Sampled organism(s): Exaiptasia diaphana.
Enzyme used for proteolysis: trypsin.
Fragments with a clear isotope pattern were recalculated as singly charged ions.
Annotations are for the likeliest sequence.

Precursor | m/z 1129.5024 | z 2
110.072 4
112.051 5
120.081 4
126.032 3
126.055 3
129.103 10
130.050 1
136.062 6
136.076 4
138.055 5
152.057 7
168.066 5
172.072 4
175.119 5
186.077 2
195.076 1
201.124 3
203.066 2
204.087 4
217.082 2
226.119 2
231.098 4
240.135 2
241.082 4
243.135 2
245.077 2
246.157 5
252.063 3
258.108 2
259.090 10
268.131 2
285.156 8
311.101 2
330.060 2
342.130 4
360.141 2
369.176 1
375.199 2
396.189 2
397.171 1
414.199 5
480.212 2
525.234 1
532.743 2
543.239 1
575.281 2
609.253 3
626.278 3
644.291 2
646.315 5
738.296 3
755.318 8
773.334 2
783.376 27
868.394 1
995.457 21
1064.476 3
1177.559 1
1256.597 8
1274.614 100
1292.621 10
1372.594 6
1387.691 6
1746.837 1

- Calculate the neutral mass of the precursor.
  2256.990 Da, the result of (m/z minus 1.00728) times 2.

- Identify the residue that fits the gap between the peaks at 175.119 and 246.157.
  The step is 71.038; alanine (A) has residue mass 71.037 and matches it.

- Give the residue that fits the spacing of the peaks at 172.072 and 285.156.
  Between the peaks lies a gap of 113.084, matching leucine or isoleucine (L/I), for which the residue mass is 113.084.

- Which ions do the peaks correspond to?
  y1 +R = 175.119, y2 +A = 246.157, y3 +E = 375.199, y5 +AE = 575.281, y6 +A = 646.315, y7 +H = 783.376, y9 +PD = 995.457, y12 +PLS(ph) = 1372.594, b2 +NG = 172.072, b3 +L = 285.156, b4 +E = 414.199, b5 +E = 543.239, b6 +T = 644.291, b7 +E = 773.334, y10-H3PO4 = 1064.476, y10-H3PO4^2 = 532.743, y11-H3PO4 = 1177.559, y12-H3PO4 = 1274.614, y13-H3PO4 = 1387.691, y16-H3PO4 = 1746.837, b3-NH3 = 268.131, b4-H2O = 396.189, b4-NH3 = 397.171, b5-H2O = 525.234, b6-H2O = 626.278, b7-H2O = 755.318, internal ET = 231.098, internal EE-H2O = 241.082, internal LE = 243.135, internal EE = 259.090, internal EET-H2O = 342.130, internal EET = 360.141, immonium H = 110.072

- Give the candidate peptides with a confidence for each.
  NGLEETEIPLS(ph)PDHAAEEAR [0.99]

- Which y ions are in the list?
  y1, y2, y3, y5, y6, y7, y9 and y12.

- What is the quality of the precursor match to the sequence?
  Expected m/z 1129.5023; deviation +0.1 ppm.

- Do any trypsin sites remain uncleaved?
  The peptide contains none.

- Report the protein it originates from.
  Tumor protein D52 (A0A913X165), residues 28 to 47; number of other genes with the same peptide: 1.